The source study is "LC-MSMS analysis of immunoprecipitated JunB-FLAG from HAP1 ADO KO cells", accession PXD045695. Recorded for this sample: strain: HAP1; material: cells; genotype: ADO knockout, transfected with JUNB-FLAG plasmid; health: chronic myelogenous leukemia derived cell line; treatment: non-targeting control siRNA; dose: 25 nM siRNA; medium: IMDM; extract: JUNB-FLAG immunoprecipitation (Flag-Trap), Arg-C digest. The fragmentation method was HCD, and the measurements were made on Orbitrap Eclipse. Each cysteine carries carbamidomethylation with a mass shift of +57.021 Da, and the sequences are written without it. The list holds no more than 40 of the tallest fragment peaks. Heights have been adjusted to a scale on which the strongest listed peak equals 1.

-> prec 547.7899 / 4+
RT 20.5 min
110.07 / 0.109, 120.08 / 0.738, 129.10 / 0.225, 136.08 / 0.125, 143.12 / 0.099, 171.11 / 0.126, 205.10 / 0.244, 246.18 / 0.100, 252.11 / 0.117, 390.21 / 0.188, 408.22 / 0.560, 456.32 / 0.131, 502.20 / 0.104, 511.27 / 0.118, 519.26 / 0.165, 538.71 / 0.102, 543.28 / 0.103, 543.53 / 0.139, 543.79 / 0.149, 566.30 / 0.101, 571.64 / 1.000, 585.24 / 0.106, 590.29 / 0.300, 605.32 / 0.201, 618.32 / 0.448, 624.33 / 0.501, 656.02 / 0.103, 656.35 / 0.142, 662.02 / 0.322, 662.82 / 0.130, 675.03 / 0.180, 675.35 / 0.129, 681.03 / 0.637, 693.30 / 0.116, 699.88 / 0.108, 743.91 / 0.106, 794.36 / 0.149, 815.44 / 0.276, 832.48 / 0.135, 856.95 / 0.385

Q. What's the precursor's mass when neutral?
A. 2187.130 Da = 4 × (m/z − 1.00728).

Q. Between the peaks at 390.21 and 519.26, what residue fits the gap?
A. The step is 129.05; glutamate (E) has residue mass 129.04 and matches it.

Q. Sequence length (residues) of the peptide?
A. The peptide is 21 residues long.

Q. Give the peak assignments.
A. 390.21 y4; 519.26 y5 +E; 590.29 y6 +A; 815.44 y8 +PK; 408.22 y8^2+; 743.91 y14^2+; 856.95 y16^2+ +PE; 571.64 y16^3+; 605.32 y17^3+ +T; 624.33 y18^3+ +G; 662.02 y19^3+ +L; 681.03 y20^3+ +G; 205.10 b2 +FG; 543.53 precursor-NH3^4+; 143.12 int. GL-CO; 171.11 int. GL; 120.08 immonium F; 543.79 precursor-NH3^4+ isotope

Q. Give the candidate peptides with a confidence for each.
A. FGLGTPEKNTKAEPKAEAGSR [secure]

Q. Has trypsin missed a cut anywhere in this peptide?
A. Missed cleavage count: 3; located after K8, K11 and K15.